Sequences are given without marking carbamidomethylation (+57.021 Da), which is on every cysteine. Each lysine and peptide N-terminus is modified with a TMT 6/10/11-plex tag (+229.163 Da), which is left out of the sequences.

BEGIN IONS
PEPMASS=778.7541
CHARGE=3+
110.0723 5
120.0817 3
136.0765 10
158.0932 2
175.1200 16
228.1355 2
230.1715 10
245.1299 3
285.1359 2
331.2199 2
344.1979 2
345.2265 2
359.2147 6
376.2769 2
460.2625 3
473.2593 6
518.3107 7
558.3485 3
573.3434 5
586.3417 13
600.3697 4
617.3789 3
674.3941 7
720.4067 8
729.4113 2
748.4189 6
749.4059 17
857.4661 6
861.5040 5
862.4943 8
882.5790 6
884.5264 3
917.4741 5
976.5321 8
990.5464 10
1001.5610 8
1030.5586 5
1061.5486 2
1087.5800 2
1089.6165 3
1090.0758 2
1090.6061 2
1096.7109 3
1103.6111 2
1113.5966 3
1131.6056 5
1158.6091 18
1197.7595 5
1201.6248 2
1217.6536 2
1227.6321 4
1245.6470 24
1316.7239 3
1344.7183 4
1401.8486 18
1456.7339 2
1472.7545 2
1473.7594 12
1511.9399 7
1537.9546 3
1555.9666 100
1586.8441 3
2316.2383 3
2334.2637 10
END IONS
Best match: VRDEMGLTNVEIMVPFVR
ID confidence: 0.99
Modifications: only the fixed ones
Error: -1.4 ppm
Intensity explained: 34%
Bond coverage: 12 of 17
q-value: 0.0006
From protein: Phosphoenolpyruvate synthase (ppsA, Q0KA33)
Protein positions: 635-652
Precursor neutral mass: 2333.240 Da
Order taken from the database: V1-D3, M5-G6, P15-V17
Annotated peaks: 120.08 (imm. F); 158.09 (y(1)-17); 175.12 (y(1)); 230.17 (whole tag); 344.20 (internal-VPF); 518.31 (y(4)); 600.37 (b(3)); 617.38 (y(5)); 729.41 (b(4)); 748.42 (y(6)); 861.50 (y(7)); 917.47 (b(6)); 990.55 (y(8)); 1030.56 (b(7)); 1089.62 (y(9)); 1103.61 (a(8)); 1113.60 (b(8)-18); 1131.61 (b(8)); 1217.65 (a(9)); 1227.63 (b(9)-18); 1245.65 (b(9)); 1316.72 (a(10)); 1344.72 (b(10)); 1456.73 (b(11)-17); 1473.76 (b(11)); 1586.84 (b(12)); 2334.26 (p)

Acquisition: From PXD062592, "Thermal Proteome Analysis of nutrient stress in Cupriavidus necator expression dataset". Biological source: Cupriavidus necator H16. Conditions of this sample: strain: H16; material: cells. The proteins underwent trypsin digestion. Spectra from Q Exactive. The software merged each recognised isotope cluster into one peak at charge 1.